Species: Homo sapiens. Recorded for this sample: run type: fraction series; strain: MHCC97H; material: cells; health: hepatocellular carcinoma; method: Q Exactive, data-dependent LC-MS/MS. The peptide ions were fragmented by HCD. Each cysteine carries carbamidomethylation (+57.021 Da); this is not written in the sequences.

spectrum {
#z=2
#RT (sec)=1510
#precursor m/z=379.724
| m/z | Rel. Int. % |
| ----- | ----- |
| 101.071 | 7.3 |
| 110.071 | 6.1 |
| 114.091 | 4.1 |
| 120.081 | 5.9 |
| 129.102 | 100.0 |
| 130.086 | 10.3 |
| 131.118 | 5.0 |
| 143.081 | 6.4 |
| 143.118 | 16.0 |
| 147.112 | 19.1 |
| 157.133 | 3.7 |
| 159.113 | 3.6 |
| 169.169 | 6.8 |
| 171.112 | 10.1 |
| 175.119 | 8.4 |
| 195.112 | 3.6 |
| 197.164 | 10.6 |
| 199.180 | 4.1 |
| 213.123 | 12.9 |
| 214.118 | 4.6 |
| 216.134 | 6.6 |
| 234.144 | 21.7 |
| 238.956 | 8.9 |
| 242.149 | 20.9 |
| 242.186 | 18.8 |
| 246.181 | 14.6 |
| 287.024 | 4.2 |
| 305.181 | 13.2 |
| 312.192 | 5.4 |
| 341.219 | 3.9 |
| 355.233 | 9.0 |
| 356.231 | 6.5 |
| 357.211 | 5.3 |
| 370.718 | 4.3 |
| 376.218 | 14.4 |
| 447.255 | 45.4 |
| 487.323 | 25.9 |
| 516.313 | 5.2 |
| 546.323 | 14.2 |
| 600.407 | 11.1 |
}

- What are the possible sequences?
  (+42.01)-VAVAAASK, probability 0.99

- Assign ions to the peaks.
  147.11 (y1) | 234.14 (y2) | 305.18 (y3) | 376.22 (y4) | 447.26 (y5) | 546.32 (y6) | 213.12 (b2) | 312.19 (b3) | 129.10 (y1-18) | 130.09 (y1-17) | 216.13 (y2-18) | 195.11 (b2-18) | 114.09 (a1) | 370.72 (p-18^2) | 214.12 (int. AAA) | 242.15 (int. AVA)

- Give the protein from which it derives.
  Cellular retinoic acid-binding protein 1 (CRABP1, P29762), residues 32 to 39.

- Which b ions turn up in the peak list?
  b2 and b3.

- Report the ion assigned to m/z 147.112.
  For m/z 147.112, the assignment is y1: the last residue (K), charge 1+.